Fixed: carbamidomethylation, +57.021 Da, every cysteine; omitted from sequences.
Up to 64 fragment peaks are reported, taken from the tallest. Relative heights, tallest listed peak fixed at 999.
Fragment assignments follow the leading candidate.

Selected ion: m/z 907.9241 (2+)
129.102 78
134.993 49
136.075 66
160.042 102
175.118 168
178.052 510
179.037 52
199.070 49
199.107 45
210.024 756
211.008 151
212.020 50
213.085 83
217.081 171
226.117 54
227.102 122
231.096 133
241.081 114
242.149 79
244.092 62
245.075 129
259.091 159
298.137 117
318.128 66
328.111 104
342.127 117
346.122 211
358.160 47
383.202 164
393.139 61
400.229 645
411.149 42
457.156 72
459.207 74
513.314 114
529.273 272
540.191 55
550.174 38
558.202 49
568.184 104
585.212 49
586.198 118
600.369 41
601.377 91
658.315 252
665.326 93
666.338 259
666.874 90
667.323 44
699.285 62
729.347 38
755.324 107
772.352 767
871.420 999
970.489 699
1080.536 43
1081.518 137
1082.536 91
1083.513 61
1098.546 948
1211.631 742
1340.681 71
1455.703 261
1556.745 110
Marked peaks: y1 at 175.118, y3 at 400.229, y4 at 529.273, y5 at 658.315, y6 at 772.352, y7 at 871.420, y8 at 970.489, y9 at 1098.546, y10 at 1211.631, y11 at 1340.681, y12 at 1455.703, y13 at 1556.745, b2 at 259.091, y3-NH3 at 383.202, y6-NH3 at 755.324, y9-H2O at 1080.536, y9-NH3 at 1081.518, b2-H2O at 241.081, b3-H2O at 342.127, b4-H2O at 457.156, b5-H2O at 586.198, b6-H2O at 699.285, a2 at 231.096, internal TN[Deamidated]-H2O at 199.070, internal EP-CO at 199.107, internal TN[Deamidated] at 217.081, internal PQ at 226.117, internal EP at 227.102, internal IQ at 242.149, internal NE at 244.092, internal N[Deamidated]E at 245.075, internal ETN[Deamidated]-H2O at 328.111, internal ETN[Deamidated] at 346.122, internal N[Deamidated]EI at 358.160, internal TN[Deamidated]EI at 459.207
Top candidate: EETN[Deamidated]EIQVVNEEPQR
Chance of being right: 99%
Modifications: deamidation on N4
Molecular formula: C74H119N21O32
Error: +0.4 ppm
Matched intensity: 71%
Cleavages seen: 12 of 14
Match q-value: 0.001
From protein: Golgi membrane protein 1 (GOLM1, Q8NBJ4)
Position in protein: 253-267
Taxon: Homo sapiens
Precursor neutral mass: 1813.834 Da
Residues whose order the peaks leave open: P13-Q14

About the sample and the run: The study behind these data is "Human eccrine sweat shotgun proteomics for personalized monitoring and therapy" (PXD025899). Organism: Homo sapiens. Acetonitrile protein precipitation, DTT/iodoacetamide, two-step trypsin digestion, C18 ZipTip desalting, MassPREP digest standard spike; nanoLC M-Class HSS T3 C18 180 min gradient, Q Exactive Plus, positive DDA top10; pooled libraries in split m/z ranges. Recorded for this sample: material: eccrine sweat; clinical group: healthy. Enzyme: trypsin. Acquisition instrument: Q Exactive Plus. Processing: isotope clusters collapsed and converted to charge 1; other peaks left as measured.